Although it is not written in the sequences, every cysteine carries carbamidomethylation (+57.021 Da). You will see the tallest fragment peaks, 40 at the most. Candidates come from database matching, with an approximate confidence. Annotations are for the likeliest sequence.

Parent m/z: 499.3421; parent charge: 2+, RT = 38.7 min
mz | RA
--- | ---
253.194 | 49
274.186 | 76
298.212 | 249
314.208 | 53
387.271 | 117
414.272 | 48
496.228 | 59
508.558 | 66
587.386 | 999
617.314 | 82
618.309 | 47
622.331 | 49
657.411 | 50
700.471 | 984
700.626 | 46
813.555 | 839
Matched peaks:
y2 +VR	274.186
y3 +L	387.271
y5 +SL	587.386
y6 +L	700.471
y7 +L	813.555
b3 +ALL	298.212
internal LLS	314.208
Top hit: ALLLSLLVR, almost certain
Mods: none
Molecular formula: C47H88N12O11
Error: +0.1 ppm
Bond coverage: 5 of 8
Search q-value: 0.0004
Order not fixed by the main ion series: A1-L2, S5-L6, V8-R9

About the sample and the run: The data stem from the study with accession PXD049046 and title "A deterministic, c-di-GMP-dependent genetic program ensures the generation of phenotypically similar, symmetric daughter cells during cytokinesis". Organism: Myxococcus xanthus. Recorded for this sample: material: cells; treatment: biotin 100 µM and cephalexin 35 µg/ml; time: 4 h; medium: 1% CTT liquid medium; extract: streptavidin enrichment of biotinylated proteins, on-bead tryptic digest. Digest: trypsin. Peptides were fragmented with HCD and the spectra were recorded on Orbitrap Exploris 480.